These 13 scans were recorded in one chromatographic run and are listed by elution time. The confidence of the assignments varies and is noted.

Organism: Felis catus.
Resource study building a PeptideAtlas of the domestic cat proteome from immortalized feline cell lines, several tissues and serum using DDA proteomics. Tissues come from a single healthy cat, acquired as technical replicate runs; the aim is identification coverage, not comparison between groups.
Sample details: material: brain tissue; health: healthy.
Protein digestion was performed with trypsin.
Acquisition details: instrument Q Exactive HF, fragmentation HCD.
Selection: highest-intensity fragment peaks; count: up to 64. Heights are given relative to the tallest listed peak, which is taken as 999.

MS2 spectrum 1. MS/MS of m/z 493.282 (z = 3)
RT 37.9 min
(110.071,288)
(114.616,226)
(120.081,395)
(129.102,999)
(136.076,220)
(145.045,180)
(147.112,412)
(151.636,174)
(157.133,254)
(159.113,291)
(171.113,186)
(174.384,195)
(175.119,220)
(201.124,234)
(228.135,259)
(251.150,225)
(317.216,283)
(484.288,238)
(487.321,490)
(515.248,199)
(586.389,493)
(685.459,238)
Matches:
#1 TSKDTTASVVAVGLK via the M+1 peak - very likely
Peak labels: 147.112 y1; 317.216 y3; 159.113 y3^2; 487.321 y5; 586.389 y6; 685.459 y7; 129.102 y1-H2O; 515.248 b5-H2O; 228.135 internal AVG

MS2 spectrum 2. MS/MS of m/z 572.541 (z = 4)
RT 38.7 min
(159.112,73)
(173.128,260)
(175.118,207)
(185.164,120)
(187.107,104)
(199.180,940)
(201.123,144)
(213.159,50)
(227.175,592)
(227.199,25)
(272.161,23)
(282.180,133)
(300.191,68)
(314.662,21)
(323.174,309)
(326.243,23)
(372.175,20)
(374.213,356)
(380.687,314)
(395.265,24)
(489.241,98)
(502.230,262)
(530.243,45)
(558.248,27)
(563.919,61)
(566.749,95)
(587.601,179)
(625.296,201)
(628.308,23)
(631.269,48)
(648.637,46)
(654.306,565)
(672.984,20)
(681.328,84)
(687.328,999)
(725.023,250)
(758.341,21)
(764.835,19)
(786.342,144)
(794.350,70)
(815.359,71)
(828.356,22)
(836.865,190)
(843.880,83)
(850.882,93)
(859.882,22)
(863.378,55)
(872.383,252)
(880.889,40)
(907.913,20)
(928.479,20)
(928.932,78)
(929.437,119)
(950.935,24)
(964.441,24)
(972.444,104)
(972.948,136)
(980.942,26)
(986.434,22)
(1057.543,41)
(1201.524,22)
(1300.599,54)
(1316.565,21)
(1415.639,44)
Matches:
#1 ILVSLATGNREEGGEDRDQAR via the M+1 peak - near certain
Peak labels: 175.118 y1; 374.213 y3; 489.241 y4; 323.174 y5^2; 380.687 y6^2; 502.230 y9^2; 566.749 y10^2; 631.269 y11^2; 530.243 y14^3; 563.919 y15^3; 880.889 y16^2; 587.601 y16^3; 625.296 y17^3; 654.306 y18^3; 687.328 y19^3; 725.023 y20^3; 227.175 b2; 326.243 b3; 628.308 y5-NH3; 314.662 y5-NH3^2; 372.175 y6-NH3^2; 872.383 y7-NH3; 986.434 y9-NH3; 786.342 y14-NH3^2; 836.865 y15-NH3^2; 928.932 y17-NH3^2; 972.444 y18-NH3^2; 395.265 b4-H2O; 199.180 a2; 159.112 internal VS-CO; 173.128 internal SL-CO; 185.164 internal LV-CO; 187.107 internal VS; 201.123 internal SL; 213.159 internal LV; 272.161 internal SLA; 282.180 internal LVS-H2O; 300.191 internal LVS; 929.437 y17-NH3^2+i; 972.948 y18-NH3^2+i

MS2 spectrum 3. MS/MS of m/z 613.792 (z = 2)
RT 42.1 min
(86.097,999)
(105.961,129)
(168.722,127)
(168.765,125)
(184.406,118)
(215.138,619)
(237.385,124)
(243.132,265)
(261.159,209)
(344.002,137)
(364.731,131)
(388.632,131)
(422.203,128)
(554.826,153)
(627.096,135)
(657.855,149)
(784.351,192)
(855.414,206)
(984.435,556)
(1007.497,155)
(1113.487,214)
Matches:
#1 IEEACEIYTR - likely
Peak labels: 784.351 y6; 855.414 y7; 984.435 y8; 1113.487 y9; 243.132 b2; 422.203 y3-NH3; 215.138 a2; 86.097 Imm-L/I

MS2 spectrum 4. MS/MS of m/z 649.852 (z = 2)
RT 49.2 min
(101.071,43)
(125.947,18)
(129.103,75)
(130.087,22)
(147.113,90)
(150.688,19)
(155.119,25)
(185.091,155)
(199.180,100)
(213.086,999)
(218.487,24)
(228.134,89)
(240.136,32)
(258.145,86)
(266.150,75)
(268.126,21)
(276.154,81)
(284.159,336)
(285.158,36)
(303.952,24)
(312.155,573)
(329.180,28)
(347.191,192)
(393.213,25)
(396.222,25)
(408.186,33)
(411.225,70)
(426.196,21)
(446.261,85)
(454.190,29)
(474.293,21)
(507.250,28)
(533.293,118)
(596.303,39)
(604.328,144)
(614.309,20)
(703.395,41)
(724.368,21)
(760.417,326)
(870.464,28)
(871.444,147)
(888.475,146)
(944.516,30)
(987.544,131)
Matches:
#1 [Delta:H(2)C(2)]-EGVVQGVASVAEK - very likely
Peak labels: 147.113 y1; 276.154 y2; 347.191 y3; 446.261 y4; 533.293 y5; 604.328 y6; 703.395 y7; 760.417 y8; 888.475 y9; 987.544 y10; 213.086 b2; 312.155 b3; 411.225 b4; 596.303 b6; 129.103 y1-H2O; 130.087 y1-NH3; 258.145 y2-H2O; 329.180 y3-H2O; 870.464 y9-H2O; 871.444 y9-NH3; 393.213 b4-H2O; 185.091 a2; 284.159 a3; 228.134 internal VQ; 101.071 Imm-Q

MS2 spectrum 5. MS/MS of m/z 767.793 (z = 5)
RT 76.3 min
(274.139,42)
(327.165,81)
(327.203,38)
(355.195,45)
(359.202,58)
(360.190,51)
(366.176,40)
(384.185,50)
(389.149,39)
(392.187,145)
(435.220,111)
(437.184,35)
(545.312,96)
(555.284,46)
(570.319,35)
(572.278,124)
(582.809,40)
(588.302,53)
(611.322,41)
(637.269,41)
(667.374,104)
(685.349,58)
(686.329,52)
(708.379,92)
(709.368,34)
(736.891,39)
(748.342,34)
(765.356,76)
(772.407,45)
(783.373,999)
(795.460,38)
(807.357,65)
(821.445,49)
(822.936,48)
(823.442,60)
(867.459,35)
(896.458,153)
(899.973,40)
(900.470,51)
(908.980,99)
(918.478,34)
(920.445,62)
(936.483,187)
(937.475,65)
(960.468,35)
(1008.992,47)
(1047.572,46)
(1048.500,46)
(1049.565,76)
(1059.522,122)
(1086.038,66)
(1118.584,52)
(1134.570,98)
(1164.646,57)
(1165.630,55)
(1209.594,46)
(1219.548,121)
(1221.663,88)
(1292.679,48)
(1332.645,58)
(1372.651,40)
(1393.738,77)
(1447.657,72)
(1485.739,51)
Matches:
#1 TATAGPGNTKPSKPSAVPPGPPVYLDLC[Carbamidomethyl]YIPNHSNSK via the M+2 peak - very likely
Peak labels: 435.220 y4; 572.278 y5; 686.329 y6; 783.373 y7; 392.187 y7^2; 896.458 y8; 1059.522 y9; 1219.548 y10; 1332.645 y11; 1447.657 y12; 960.468 y16^2; 1008.992 y17^2; 1086.038 y19^2; 1134.570 y20^2; 274.139 b3; 908.980 b20^2; 765.356 y7-H2O; 327.165 b4-H2O; 384.185 b5-H2O; 822.936 b18-H2O^2; 823.442 b18-NH3^2; 899.973 b20-H2O^2; 900.470 b20-NH3^2; 327.203 internal TKP; 355.195 internal PSAV; 360.190 internal PVY; 389.149 internal DLC[Carbamidomethyl]; 437.184 internal LC[Carbamidomethyl]Y; 545.312 internal PPGPPV; 588.302 internal PVYLD; 611.322 internal PGPPVY; 637.269 internal PNHSNS

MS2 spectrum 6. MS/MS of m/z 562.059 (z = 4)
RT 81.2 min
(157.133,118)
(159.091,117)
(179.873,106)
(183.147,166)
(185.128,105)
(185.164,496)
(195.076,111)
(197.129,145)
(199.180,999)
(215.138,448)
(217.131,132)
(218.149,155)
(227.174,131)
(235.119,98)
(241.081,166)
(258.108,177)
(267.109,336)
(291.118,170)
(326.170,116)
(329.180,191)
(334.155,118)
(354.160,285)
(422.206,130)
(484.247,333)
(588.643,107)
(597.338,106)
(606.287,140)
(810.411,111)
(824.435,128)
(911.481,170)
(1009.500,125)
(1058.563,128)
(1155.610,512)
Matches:
#1 ILQEIALGNHPFSQVLHEAK via the M+1 peak - very likely
Peak labels: 218.149 y2; 484.247 y4; 597.338 y5; 911.481 y8; 1058.563 y9; 1155.610 y10; 227.174 b2; 824.435 b15^2; 329.180 y3-H2O; 199.180 a2; 157.133 internal IA-CO; 185.128 internal IA; 235.119 internal HP; 258.108 internal QE; 267.109 internal HE

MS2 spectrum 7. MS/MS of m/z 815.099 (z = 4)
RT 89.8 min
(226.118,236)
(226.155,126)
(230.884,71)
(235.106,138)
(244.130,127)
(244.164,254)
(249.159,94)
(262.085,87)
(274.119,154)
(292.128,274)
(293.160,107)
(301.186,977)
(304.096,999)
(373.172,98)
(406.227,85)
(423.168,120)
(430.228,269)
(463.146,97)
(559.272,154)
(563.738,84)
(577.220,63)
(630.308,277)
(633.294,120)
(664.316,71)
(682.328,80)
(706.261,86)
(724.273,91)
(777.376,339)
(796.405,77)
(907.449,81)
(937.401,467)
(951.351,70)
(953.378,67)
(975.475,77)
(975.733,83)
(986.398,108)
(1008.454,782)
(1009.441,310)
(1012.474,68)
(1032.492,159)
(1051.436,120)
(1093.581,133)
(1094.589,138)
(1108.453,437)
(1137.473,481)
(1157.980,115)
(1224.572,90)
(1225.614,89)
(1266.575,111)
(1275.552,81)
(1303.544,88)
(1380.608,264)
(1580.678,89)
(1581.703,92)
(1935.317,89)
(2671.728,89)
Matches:
#1 TVMGDFGSFVDKC[Carbamidomethyl]C[Carbamidomethyl]AAEDKEAC[Carbamidomethyl]FAEEGPK via the M+2 peak - very likely
Peak labels: 244.164 y2; 301.186 y3; 430.228 y4; 559.272 y5; 630.308 y6; 777.376 y7; 937.401 y8; 1008.454 y9; 1137.473 y10; 633.294 y11^2; 1380.608 y12; 1580.678 y14; 986.398 y17^2; 226.155 y2-H2O; 1266.575 b12-H2O; 1051.436 b19-NH3^2; 235.106 internal SF; 244.130 internal DK; 274.119 internal FGS-H2O; 292.128 internal FGS; 304.096 internal MGD; 373.172 internal EDK

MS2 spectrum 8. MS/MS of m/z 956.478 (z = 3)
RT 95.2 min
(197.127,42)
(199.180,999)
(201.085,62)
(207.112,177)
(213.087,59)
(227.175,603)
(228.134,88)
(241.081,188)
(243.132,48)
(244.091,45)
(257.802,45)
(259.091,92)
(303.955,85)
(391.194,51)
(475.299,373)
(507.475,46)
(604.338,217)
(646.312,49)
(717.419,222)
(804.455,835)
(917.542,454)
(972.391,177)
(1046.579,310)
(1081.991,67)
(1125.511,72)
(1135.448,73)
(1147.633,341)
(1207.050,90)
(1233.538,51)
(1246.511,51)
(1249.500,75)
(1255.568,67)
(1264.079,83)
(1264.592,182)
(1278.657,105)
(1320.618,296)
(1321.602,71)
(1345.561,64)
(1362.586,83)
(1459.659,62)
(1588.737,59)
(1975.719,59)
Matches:
#1 LILNYSPRDEEEEMTEISLEATKR via the M+1 peak - near certain
Peak labels: 475.299 y4; 604.338 y5; 717.419 y6; 804.455 y7; 917.542 y8; 1046.579 y9; 1147.633 y10; 1278.657 y11; 1125.511 y19^2; 1207.050 y20^2; 1264.079 y21^2; 1320.618 y22^2; 227.175 b2; 1588.737 b13; 1255.568 y21-NH3^2; 199.180 a2; 201.085 internal EA; 228.134 internal LN; 241.081 internal EE-H2O; 243.132 internal EI; 259.091 internal EE; 391.194 internal LNY

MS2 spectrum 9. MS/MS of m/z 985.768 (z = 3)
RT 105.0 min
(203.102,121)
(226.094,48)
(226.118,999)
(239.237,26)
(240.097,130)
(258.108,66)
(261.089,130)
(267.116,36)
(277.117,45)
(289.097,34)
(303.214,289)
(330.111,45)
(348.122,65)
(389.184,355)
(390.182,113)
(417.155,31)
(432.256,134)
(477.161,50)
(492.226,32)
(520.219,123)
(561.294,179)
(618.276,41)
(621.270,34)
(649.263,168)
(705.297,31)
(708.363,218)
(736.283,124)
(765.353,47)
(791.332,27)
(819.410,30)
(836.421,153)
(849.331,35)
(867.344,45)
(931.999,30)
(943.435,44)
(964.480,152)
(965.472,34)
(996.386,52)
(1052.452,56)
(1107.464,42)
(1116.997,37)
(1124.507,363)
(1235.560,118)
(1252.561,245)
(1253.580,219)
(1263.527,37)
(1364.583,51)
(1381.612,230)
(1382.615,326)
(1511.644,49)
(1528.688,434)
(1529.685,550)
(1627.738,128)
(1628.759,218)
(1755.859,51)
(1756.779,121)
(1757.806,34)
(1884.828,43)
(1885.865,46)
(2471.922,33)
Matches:
#1 TTPQYMESMEQVFEQC[Carbamidomethyl]QQFEEKR via the M+2 peak - very likely
#2 TTPQYMESMEQ[Deamidated]VFEQC[Carbamidomethyl]QQFEEKR via the M+1 peak - long shot
The extra dalton could be deamidation or an isotope peak.
Peak labels for the first candidate: 303.214 y2; 432.256 y3; 561.294 y4; 708.363 y5; 836.421 y6; 964.480 y7; 1124.507 y8; 1252.561 y9; 1381.612 y10; 1528.688 y11; 1627.738 y12; 1884.828 y14; 1263.527 y19^2; 203.102 b2; 819.410 y6-NH3; 1235.560 y9-NH3; 618.276 y9-NH3^2; 1364.583 y10-NH3; 1511.644 y11-NH3; 1107.464 y17-H2O^2; 705.297 b6-NH3; 330.111 internal MES-H2O; 348.122 internal MES; 417.155 internal QC[Carbamidomethyl]Q; 477.161 internal ESME; 520.219 internal PQYM; 649.263 internal PQYME; 1382.615 y10+i; 1529.685 y11+i

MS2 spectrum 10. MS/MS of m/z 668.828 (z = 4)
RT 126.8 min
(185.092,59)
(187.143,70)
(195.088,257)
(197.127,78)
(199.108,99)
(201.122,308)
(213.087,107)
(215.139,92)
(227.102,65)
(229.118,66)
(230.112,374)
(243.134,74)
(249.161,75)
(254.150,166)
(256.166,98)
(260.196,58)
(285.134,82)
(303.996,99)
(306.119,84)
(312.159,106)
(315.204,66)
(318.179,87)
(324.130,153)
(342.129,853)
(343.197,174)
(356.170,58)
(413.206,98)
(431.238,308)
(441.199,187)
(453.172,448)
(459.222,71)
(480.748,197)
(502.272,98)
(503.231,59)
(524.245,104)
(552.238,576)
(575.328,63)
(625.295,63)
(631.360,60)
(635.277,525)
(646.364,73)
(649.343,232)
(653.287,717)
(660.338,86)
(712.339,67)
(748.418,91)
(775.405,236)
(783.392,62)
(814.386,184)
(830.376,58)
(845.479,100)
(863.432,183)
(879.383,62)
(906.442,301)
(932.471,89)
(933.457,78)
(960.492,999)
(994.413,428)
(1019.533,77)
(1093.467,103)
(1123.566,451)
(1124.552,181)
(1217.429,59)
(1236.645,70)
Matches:
#1 HGEEVTPEDVLSAAIYPDVFAHFK via the M+1 peak - near certain
Peak labels: 431.238 y3; 502.272 y4; 649.343 y5; 748.418 y6; 863.432 y7; 960.492 y8; 480.748 y8^2; 1123.566 y9; 1236.645 y10; 783.392 y21^3; 195.088 b2; 324.130 b3; 453.172 b4; 552.238 b5; 653.287 b6; 879.383 b8; 994.413 b9; 1093.467 b10; 306.119 b3-H2O; 635.277 b6-H2O; 524.245 a5; 625.295 a6; 185.092 internal PD-CO; 199.108 internal TP; 201.122 internal VT; 213.087 internal PD; 227.102 internal PE; 229.118 internal EV; 230.112 internal SAA; 256.166 internal AAI; 285.134 internal HF; 318.179 internal VFA; 342.129 internal PED; 343.197 internal LSAA; 356.170 internal FAH; 441.199 internal PEDV; 459.222 internal PDVF

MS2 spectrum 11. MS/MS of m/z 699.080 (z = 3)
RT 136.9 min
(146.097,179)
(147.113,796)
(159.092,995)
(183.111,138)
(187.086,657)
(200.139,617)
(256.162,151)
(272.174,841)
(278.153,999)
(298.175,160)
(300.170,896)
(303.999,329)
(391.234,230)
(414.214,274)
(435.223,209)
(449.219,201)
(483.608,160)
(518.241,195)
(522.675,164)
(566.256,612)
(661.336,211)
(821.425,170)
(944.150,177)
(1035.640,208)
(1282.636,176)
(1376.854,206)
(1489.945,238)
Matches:
#1 LWNINLQLRPSLIAAIMK via the M+1 peak - likely
#2 LWNIN[Deamidated]LQLRPSLIAAIMK - long shot
The extra dalton could be deamidation or an isotope peak.
Peak labels for the first candidate: 147.113 y1; 278.153 y2; 391.234 y3; 300.170 b2; 414.214 b3; 272.174 a2; 298.175 internal PSL; 159.092 Imm-W

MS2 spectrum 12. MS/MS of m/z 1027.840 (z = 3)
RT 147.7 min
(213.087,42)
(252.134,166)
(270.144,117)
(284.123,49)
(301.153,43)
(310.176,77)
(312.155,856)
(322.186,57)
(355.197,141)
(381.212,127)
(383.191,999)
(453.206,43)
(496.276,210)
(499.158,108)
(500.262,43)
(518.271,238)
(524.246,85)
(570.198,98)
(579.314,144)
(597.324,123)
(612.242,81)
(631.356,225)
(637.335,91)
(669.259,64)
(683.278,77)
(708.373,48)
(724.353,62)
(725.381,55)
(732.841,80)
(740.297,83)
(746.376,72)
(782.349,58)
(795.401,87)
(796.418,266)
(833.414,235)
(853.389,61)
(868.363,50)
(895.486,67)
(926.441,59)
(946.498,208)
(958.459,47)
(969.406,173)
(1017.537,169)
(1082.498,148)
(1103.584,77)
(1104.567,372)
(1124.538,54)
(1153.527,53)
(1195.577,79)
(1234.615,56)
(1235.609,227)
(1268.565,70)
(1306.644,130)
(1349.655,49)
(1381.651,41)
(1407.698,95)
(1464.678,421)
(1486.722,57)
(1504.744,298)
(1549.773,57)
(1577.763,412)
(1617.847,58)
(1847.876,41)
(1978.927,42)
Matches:
#1 [Delta:H(2)C(2)]-VADALTQAVAHMDDLPTAMSALSDLHAYK - very likely
Peak labels: 310.176 y2; 381.212 y3; 518.271 y4; 631.356 y5; 746.376 y6; 833.414 y7; 946.498 y8; 1017.537 y9; 1104.567 y10; 1235.609 y11; 1306.644 y12; 1407.698 y13; 1504.744 y14; 1847.876 y17; 1978.927 y18; 312.155 b3; 383.191 b4; 496.276 b5; 597.324 b6; 725.381 b7; 796.418 b8; 895.486 b9; 1103.584 b11; 1234.615 b12; 1349.655 b13; 1464.678 b14; 732.841 b14^2; 1577.763 b15; 500.262 y9-H2O^2; 1486.722 y14-H2O; 579.314 b6-H2O; 355.197 a4; 1549.773 a15; 252.134 internal PTA-H2O; 270.144 internal PTA; 301.153 internal TQA; 322.186 internal LHA; 453.206 internal SDLH; 499.158 internal HMDD

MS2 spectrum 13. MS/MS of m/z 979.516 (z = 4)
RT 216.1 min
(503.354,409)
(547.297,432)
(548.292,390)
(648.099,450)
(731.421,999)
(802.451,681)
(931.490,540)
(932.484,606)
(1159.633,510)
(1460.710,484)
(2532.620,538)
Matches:
#1 LLPPAQDGFEVLGAAELEAVREAFETGGLEAALSWVR via the M+3 peak - toss-up
Peak labels: 547.297 y4; 731.421 y6; 802.451 y7; 931.490 y8